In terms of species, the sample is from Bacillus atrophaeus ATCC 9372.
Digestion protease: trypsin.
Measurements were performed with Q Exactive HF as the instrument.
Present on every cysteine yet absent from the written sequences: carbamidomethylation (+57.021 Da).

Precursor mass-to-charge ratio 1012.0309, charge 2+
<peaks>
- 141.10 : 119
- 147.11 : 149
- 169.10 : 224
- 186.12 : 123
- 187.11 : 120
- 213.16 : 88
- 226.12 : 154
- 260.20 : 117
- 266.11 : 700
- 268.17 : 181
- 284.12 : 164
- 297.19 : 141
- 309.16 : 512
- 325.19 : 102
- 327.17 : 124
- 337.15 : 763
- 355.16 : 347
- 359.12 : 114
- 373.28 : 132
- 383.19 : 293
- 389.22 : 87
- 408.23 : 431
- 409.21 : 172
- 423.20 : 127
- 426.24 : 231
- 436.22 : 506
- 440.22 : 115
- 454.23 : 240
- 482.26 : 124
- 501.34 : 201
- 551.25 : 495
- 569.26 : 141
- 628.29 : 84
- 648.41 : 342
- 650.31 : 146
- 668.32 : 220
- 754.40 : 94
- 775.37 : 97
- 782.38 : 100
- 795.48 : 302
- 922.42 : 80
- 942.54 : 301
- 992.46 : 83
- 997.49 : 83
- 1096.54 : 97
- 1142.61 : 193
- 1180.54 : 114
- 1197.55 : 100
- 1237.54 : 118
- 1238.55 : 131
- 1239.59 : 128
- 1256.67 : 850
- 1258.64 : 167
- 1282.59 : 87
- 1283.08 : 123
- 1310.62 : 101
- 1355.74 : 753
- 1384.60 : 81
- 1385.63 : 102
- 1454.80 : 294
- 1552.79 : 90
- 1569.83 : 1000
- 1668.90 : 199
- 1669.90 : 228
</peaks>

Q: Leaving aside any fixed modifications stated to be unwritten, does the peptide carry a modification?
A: Negative.

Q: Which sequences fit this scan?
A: {"EGPAVDVVNEAFFFQLIK": "99%"}

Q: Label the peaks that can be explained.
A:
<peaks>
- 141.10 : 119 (int PA-28)
- 147.11 : 149 (y1)
- 169.10 : 224 (int PA)
- 186.12 : 123 (?)
- 187.11 : 120 (?)
- 213.16 : 88 (?)
- 226.12 : 154 (int GPA)
- 260.20 : 117 (y2)
- 266.11 : 700 (b3-18)
- 268.17 : 181 (int PAV)
- 284.12 : 164 (b3)
- 297.19 : 141 (?)
- 309.16 : 512 (?)
- 325.19 : 102 (int GPAV)
- 327.17 : 124 (a4)
- 337.15 : 763 (b4-18)
- 355.16 : 347 (b4)
- 359.12 : 114 (?)
- 373.28 : 132 (y3)
- 383.19 : 293 (int PAVD)
- 389.22 : 87 (int FQL)
- 408.23 : 431 (?)
- 409.21 : 172 (?)
- 423.20 : 127 (int FFQ)
- 426.24 : 231 (?)
- 436.22 : 506 (b5-18)
- 440.22 : 115 (?)
- 454.23 : 240 (b5)
- 482.26 : 124 (int PAVDV)
- 501.34 : 201 (y4)
- 551.25 : 495 (b6-18)
- 569.26 : 141 (b6)
- 628.29 : 84 (?)
- 648.41 : 342 (y5)
- 650.31 : 146 (b7-18)
- 668.32 : 220 (b7)
- 754.40 : 94 (?)
- 775.37 : 97 (?)
- 782.38 : 100 (?)
- 795.48 : 302 (y6)
- 922.42 : 80 (?)
- 942.54 : 301 (y7)
- 992.46 : 83 (b10-18)
- 997.49 : 83 (?)
- 1096.54 : 97 (?)
- 1142.61 : 193 (y9)
- 1180.54 : 114 (?)
- 1197.55 : 100 (?)
- 1237.54 : 118 (?)
- 1238.55 : 131 (?)
- 1239.59 : 128 (?)
- 1256.67 : 850 (y10)
- 1258.64 : 167 (?)
- 1282.59 : 87 (?)
- 1283.08 : 123 (?)
- 1310.62 : 101 (?)
- 1355.74 : 753 (y11)
- 1384.60 : 81 (?)
- 1385.63 : 102 (?)
- 1454.80 : 294 (y12)
- 1552.79 : 90 (y13-17)
- 1569.83 : 1000 (y13)
- 1668.90 : 199 (y14)
- 1669.90 : 228 (y14 13C)
</peaks>

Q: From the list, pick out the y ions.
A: y1, y2, y3, y4, y5, y6, y7, y9, y10, y11, y12, y13 and y14.